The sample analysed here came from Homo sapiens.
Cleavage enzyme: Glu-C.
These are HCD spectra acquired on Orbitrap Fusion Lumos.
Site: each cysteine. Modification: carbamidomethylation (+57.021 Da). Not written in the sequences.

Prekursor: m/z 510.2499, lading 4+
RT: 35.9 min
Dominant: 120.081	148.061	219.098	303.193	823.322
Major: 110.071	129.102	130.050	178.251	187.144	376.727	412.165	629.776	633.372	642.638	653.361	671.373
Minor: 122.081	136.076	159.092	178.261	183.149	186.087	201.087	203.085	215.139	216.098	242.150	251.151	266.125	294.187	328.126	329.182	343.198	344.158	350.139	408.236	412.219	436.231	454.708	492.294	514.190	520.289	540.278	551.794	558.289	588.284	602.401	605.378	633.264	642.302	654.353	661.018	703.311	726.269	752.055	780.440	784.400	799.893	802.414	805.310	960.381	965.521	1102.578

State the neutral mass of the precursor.
2036.970 Da, calculated as (m/z − 1.00728) × 4.

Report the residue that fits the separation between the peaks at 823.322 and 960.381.
Between the peaks lies a gap of 137.059, matching histidine (H), for which the residue mass is 137.059.

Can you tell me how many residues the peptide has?
The peptide is 18 residues long.

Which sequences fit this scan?
LYRSLFGQLHPPDEGHGD
Est. probability: 0.99
Alternatives: -

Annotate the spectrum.
823.32	y8
120.08	imm F
110.07	imm H
633.37	b5
642.64	y17+++ iso1
629.78	y12++
412.17	y8++
605.38	a5
520.29	b4
136.08	imm Y
642.30	y17+++
492.29	a4
726.27	y7
965.52	b8
703.31	y13++
436.23	internal GQLH
805.31	y8-H2O
328.13	y3
514.19	y5
633.26	internal PPDEGH
960.38	y9
780.44	b6